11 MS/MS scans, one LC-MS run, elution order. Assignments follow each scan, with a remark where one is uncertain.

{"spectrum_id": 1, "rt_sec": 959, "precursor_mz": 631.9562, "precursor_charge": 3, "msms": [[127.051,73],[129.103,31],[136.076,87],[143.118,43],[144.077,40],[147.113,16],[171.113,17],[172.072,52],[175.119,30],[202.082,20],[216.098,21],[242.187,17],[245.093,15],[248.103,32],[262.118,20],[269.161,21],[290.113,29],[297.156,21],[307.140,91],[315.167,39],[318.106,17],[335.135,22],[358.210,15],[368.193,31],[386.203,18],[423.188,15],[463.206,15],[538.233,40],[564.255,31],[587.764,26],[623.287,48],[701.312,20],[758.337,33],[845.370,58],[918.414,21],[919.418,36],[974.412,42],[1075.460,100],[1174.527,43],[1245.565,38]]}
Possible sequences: none found
Observed mass: 1892.847 Da

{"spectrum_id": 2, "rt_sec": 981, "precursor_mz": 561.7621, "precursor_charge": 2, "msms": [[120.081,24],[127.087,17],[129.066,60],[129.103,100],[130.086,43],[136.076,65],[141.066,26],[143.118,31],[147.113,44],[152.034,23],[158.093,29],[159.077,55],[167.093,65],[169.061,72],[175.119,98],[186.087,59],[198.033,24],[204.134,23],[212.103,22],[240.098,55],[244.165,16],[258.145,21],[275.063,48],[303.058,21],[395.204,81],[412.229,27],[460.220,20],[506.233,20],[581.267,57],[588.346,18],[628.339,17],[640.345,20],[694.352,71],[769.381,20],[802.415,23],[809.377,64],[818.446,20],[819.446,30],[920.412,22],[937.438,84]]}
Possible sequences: {"GQQDLE[+57.0215]GYR": "75%"}
Observed mass: 1121.510 Da
Annotated peaks: 136.076 = Imm-Y, 158.093 = a2, 169.061 = b2-NH3, 175.119 = y1, 186.087 = b2, 395.204 = y3, 460.220 = y7-H2O^2, 581.267 = y4, 694.352 = y5, 809.377 = y6, 920.412 = y7-NH3, 937.438 = y7

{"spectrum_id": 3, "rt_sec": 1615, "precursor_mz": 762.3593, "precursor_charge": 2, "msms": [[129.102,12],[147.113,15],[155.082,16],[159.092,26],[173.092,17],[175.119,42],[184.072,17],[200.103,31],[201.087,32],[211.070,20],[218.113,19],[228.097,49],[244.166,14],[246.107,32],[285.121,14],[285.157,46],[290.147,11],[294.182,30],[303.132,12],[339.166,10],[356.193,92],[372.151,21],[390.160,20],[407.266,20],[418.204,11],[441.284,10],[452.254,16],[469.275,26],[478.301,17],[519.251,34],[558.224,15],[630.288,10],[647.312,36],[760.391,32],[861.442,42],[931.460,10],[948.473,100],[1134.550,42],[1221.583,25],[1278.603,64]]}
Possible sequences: {"[+57.0215]-STGSWSTLQTQDR": "70%"}
Observed mass: 1522.704 Da
Annotated peaks: 159.092 = Imm-W, 175.119 = y1, 218.113 = a2, 228.097 = b2-H2O, 246.107 = b2, 285.121 = b3-H2O, 290.147 = y2, 303.132 = b3, 372.151 = b4-H2O, 390.160 = b4, 418.204 = y3, 519.251 = y4, 558.224 = b5-H2O, 630.288 = y5-NH3, 647.312 = y5, 760.391 = y6, 861.442 = y7, 948.473 = y8, 1134.550 = y9, 1221.583 = y10, 1278.603 = y11

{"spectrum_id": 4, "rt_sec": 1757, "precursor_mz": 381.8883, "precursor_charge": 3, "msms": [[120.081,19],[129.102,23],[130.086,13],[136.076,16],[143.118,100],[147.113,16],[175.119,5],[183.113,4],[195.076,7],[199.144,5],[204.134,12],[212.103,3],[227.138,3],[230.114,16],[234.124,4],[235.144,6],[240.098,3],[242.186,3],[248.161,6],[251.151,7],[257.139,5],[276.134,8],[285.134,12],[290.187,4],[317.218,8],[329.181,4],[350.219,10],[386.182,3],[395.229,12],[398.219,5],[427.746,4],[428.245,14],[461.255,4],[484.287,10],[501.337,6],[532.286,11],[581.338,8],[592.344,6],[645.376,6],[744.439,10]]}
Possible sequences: {"[+57.0215]-ITQVLHFTK": "70%"}
Observed mass: 1142.643 Da
Annotated peaks: 120.081 = Imm-F, 129.102 = y1-H2O, 130.086 = y1-NH3, 143.118 = a1, 147.113 = y1, 212.103 = internal TQ-H2O, 230.114 = internal TQ, 248.161 = y2, 251.151 = internal LH, 257.139 = internal HF-CO, 285.134 = internal HF, 329.181 = internal TQV, 350.219 = internal VLH, 386.182 = internal HFT, 395.229 = y3, 398.219 = internal LHF, 427.746 = y7-H2O^2, 428.245 = y7-NH3^2, 532.286 = y4, 645.376 = y5, 744.439 = y6

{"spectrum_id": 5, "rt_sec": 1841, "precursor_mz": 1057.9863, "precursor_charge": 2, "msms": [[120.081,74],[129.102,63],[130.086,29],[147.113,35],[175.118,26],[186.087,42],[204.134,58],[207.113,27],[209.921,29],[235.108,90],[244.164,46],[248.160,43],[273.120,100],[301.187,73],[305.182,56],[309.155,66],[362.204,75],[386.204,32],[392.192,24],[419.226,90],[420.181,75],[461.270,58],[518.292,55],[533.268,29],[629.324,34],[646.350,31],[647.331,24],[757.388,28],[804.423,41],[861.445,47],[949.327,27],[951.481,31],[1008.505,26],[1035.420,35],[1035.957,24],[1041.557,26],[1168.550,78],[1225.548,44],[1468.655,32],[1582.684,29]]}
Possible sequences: none found
Observed mass: 2113.958 Da

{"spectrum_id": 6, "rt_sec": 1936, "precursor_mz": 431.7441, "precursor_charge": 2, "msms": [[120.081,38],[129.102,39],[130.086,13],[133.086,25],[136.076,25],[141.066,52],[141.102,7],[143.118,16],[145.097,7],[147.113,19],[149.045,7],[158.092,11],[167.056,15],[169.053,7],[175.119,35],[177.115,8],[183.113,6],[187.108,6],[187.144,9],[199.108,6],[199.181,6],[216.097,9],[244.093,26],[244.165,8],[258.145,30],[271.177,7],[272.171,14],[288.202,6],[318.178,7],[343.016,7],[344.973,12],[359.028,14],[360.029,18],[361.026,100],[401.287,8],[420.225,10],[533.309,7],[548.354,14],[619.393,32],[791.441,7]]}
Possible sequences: {"AD[+57.0215]AFIIR": "85%", "[+57.0215]-ADAFIIR": "5%"}
Modifications: carbamidomethylation on D2; Monoisotopic mass: 861.4709 Da; Error: +3.2 ppm; Observed mass: 861.474 Da
Annotated peaks, taking the likeliest candidate: 120.081 = Imm-F, 158.092 = y1-NH3, 175.119 = y1, 216.097 = a2, 244.093 = b2, 271.177 = y2-NH3, 288.202 = y2, 401.287 = y3, 548.354 = y4, 619.393 = y5, 791.441 = y6

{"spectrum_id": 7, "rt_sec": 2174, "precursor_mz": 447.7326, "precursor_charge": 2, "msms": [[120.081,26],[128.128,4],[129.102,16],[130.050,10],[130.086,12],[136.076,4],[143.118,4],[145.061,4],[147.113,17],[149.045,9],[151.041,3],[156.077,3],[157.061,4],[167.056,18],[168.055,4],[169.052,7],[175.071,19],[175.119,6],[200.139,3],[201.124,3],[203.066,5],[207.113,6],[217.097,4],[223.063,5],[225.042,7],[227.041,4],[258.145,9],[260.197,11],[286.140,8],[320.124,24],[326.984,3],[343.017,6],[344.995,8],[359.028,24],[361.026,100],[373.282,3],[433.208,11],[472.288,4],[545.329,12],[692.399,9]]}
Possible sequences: {"DSFD[+57.0215]IIK": "90%"}
Modifications: carbamidomethylation on D4; Monoisotopic mass: 893.4494 Da; Error: +1.3 ppm; Observed mass: 893.451 Da
Annotated peaks: 120.081 = Imm-F, 129.102 = y1-H2O, 130.086 = y1-NH3, 147.113 = y1, 175.071 = a2, 203.066 = b2, 260.197 = y2, 373.282 = y3, 433.208 = internal FD[+57.0215]I, 545.329 = y4, 692.399 = y5

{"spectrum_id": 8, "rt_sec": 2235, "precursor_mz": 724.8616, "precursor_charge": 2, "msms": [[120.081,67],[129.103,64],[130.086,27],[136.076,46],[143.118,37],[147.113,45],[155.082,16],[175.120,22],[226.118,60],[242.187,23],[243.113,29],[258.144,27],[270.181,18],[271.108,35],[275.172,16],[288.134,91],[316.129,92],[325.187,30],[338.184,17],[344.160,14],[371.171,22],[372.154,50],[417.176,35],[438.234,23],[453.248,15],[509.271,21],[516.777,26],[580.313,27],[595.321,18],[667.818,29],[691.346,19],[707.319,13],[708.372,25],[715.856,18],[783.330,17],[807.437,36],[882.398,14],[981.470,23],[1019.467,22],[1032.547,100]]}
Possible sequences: {"GPVDVVVGD[+57.0215]TDYR": "20%", "GPVDVVVGDTD[+57.0215]YR": "20%"}
Observed mass: 1447.709 Da
Annotated peaks, taking the likeliest candidate: 136.076 = Imm-Y, 155.082 = b2, 175.120 = y1, 338.184 = y2, 715.856 = precursor-H2O^2, 783.330 = y6, 882.398 = y7, 981.470 = y8

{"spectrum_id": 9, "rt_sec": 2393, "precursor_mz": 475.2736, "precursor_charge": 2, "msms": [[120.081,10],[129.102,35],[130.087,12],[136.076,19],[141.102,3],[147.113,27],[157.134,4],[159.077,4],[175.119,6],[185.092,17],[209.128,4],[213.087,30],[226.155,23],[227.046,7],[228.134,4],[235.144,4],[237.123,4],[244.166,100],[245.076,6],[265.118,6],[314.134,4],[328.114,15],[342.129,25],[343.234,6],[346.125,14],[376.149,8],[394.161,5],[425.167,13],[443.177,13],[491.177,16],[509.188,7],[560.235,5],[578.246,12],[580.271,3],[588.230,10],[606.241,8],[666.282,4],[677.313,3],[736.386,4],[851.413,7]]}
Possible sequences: {"LNLYE[+57.0215]LK": "20%", "NIHDLIPK": "10%"}
Observed mass: 948.533 Da
Annotated peaks, taking the likeliest candidate: 129.102 = y1-H2O, 130.087 = y1-NH3, 136.076 = Imm-Y, 147.113 = y1, 228.134 = b2

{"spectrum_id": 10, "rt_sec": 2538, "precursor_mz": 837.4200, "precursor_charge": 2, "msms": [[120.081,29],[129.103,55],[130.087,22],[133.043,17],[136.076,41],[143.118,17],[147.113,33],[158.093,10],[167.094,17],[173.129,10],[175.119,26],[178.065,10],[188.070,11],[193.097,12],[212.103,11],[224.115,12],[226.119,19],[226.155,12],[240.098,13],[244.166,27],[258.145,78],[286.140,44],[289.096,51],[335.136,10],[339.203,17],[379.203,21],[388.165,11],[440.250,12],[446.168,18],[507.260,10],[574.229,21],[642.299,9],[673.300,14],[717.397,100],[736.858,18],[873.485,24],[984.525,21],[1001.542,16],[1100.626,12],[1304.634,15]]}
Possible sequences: {"[+57.0215]-DLC[+57.0215]QVQGVPLQTMK": "45%", "D[+57.0215]LC[+57.0215]QVQGVPLQTMK": "30%"}
Observed mass: 1672.825 Da
Annotated peaks, taking the likeliest candidate: 129.103 = y1-H2O, 130.087 = y1-NH3, 133.043 = Imm-C(cam), 147.113 = y1, 258.145 = a2, 286.140 = b2, 289.096 = internal C[+57.0215]Q, 339.203 = internal PLQ, 379.203 = y3, 388.165 = internal C[+57.0215]QV, 440.250 = internal PLQT, 446.168 = b3, 507.260 = y4, 574.229 = b4, 673.300 = b5, 717.397 = y6, 873.485 = y8, 984.525 = y9-NH3, 1001.542 = y9, 1100.626 = y10

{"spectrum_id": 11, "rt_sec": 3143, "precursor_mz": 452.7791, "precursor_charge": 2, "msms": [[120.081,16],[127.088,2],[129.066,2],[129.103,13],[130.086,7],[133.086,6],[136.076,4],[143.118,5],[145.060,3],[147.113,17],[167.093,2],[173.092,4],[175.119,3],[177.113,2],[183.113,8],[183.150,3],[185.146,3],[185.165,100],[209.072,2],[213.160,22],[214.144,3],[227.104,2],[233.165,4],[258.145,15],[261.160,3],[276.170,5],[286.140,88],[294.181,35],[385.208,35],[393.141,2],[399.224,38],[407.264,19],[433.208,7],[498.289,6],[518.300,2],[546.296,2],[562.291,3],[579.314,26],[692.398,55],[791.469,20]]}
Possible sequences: {"IVID[+57.0215]LFK": "90%"}
Modifications: carbamidomethylation on D4; Monoisotopic mass: 903.5430 Da; Error: +0.8 ppm; Observed mass: 903.544 Da
Annotated peaks: 120.081 = Imm-F, 129.103 = y1-H2O, 130.086 = y1-NH3, 147.113 = y1, 185.165 = a2, 213.160 = b2, 233.165 = internal LF-CO, 258.145 = internal ID[+57.0215]-CO, 261.160 = internal LF, 276.170 = y2-H2O, 286.140 = internal ID[+57.0215], 294.181 = y2, 385.208 = internal VID[+57.0215], 399.224 = internal ID[+57.0215]L, 407.264 = y3, 433.208 = internal D[+57.0215]LF, 498.289 = b4, 546.296 = internal ID[+57.0215]LF, 562.291 = y4-NH3, 579.314 = y4, 692.398 = y5, 791.469 = y6

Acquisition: Proteolysis: trypsin. These are HCD spectra acquired on Q Exactive HF.